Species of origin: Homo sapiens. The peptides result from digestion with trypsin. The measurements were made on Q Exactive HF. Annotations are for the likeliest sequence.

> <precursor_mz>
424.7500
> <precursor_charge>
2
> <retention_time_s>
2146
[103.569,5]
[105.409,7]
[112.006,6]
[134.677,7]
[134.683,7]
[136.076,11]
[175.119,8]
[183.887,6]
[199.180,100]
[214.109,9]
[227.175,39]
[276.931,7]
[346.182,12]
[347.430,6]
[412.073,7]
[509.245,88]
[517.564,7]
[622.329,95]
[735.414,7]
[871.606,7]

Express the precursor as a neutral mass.
847.485 Da, the result of (m/z minus 1.00728) times 2.

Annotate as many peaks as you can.
| m/z | ion |
|---|---|
| 175.12 | y1 |
| 346.18 | y3 |
| 509.25 | y4 |
| 622.33 | y5 |
| 735.41 | y6 |
| 227.18 | b2 |
| 199.18 | a2 |
| 136.08 | imm Y |

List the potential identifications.
LLLYNGR, probability 0.98